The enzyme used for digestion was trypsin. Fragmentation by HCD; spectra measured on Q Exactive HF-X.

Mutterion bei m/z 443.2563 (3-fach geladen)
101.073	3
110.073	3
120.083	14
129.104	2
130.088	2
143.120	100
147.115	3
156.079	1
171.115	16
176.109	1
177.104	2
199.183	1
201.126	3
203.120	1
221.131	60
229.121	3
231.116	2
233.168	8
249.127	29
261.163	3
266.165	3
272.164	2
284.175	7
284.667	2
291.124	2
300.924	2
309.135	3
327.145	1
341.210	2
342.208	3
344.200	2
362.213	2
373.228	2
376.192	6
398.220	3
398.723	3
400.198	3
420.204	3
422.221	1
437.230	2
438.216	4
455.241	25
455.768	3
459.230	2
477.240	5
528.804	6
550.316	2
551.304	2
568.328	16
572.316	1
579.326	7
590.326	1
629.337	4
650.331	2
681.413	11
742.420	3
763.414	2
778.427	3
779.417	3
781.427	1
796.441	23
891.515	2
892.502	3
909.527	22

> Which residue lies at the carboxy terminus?
Lysine (K)

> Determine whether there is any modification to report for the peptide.
No, none.

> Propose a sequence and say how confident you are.
GITFLDLLGNHK [confident]

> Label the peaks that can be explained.
| m/z | ion |
|---|---|
| 110.07 | H immonium |
| 120.08 | F immonium |
| 129.10 | y1-18 |
| 130.09 | y1-17 |
| 143.12 | a2 |
| 147.12 | y1 |
| 171.12 | b2 |
| 201.13 | internal LD-28 |
| 221.13 | internal TF-28 |
| 229.12 | internal LD |
| 231.12 | internal TF-18 |
| 233.17 | internal FL-28 |
| 249.13 | internal TF |
| 261.16 | internal FL |
| 266.17 | y2-18 |
| 272.16 | b3 |
| 284.18 | y2 |
| 284.67 | y5^2+ |
| 309.14 | internal GNH |
| 341.21 | y6^2+ |
| 342.21 | internal LDL |
| 344.20 | internal ITF-18 |
| 362.21 | internal ITF |
| 376.19 | internal FLD |
| 398.22 | y3 |
| 398.72 | y7^2+ |
| 422.22 | internal LGNH |
| 437.23 | y4-18 |
| 438.22 | y4-17 |
| 455.24 | y4 |
| 477.24 | internal TFLD |
| 528.80 | y9^2+ |
| 551.30 | y5-17 |
| 568.33 | y5 |
| 579.33 | y10^2+ |
| 629.34 | b6-18 |
| 681.41 | y6 |
| 742.42 | b7-18 |
| 778.43 | y7-18 |
| 779.42 | y7-17 |
| 796.44 | y7 |
| 891.52 | y8-18 |
| 892.50 | y8-17 |
| 909.53 | y8 |

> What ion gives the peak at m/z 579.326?
m/z 579.326, ion y10^2+, the last 10 residues (TFLDLLGNHK), charge 2+.

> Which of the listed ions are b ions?
b2 and b3.